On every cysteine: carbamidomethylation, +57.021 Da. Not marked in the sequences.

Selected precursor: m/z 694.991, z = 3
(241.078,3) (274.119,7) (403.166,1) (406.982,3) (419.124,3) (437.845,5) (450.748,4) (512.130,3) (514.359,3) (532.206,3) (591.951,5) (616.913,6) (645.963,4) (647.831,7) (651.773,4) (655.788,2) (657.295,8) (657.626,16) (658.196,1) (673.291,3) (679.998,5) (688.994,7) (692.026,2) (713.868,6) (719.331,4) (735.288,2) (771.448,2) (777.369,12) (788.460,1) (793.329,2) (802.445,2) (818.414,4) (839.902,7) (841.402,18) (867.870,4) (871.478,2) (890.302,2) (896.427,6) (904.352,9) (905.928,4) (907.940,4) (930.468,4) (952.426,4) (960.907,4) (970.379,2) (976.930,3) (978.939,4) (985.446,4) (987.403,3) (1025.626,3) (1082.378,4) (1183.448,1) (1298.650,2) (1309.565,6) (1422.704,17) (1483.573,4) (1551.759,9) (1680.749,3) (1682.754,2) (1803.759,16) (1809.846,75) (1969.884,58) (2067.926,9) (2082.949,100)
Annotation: parent (2082.949), y14 (1809.846), y15 (1969.884), y11 (1422.704), y15³⁺ isotope (657.626), y12 (1551.759), b7 (904.352), y15³⁺ (657.295), b2 (274.119), parent-H2O³⁺ (688.994), y10²⁺ (647.831), y14-H2O²⁺ (896.427), y15²⁺ (985.446), y15-NH3²⁺ (976.930), internal CEE (419.124), b4 (532.206), y7-NH3 (871.478), b3 (403.166)
Ranked matches:
1) ICEEEQDYQTREILEK: good
Bonds covered: 7 of 15

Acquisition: For digestion, trypsin was used. Acquired on timsTOF Pro.